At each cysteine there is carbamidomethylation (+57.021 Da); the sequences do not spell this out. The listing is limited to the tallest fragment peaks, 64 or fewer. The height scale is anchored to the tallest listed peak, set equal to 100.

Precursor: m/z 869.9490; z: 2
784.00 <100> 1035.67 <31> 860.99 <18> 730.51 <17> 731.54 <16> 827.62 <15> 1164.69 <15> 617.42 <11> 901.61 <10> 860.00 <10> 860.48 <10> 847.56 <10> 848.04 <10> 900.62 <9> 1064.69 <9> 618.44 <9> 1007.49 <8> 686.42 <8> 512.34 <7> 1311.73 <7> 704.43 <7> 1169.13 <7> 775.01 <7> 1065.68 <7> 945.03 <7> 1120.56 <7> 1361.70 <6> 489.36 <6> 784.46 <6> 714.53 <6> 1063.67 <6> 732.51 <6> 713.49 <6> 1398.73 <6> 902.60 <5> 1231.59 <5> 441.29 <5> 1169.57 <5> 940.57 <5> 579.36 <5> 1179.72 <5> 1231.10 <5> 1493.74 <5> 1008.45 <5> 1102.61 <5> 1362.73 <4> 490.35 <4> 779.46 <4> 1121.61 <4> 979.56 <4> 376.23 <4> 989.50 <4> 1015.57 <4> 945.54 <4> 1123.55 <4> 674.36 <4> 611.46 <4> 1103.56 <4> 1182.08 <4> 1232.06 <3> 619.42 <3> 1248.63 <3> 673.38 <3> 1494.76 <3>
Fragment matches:
686.42	b7-H2O+
704.43	b7+
784.00	y14++
860.99	precursor-H2O++
1015.57	b10+
1035.67	y9+
1102.61	a11+
1164.69	y10+
1311.73	y11+
1398.73	y12+
Best candidate: ATPASFEPTIDYVVTK, probability 90%
Modified residues: none | Formula: C80H123N17O26 | Bond coverage: 6 of 15 | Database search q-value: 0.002 | Stretches of unproven order: A1-T2, P3-A4, P8-I10, D11-K16

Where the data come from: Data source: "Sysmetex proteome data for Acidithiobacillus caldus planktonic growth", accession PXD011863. This sample is of Acidithiobacillus caldus origin. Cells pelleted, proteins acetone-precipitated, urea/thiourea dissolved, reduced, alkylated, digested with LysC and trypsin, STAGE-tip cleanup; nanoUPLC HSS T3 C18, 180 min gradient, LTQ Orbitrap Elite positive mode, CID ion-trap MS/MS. Conditions of this sample: material: planktonic cells. The peptides come from proteins digested with trypsin. Instrument = LTQ Orbitrap Elite. Fragment m/z values are accurate only to about 0.5.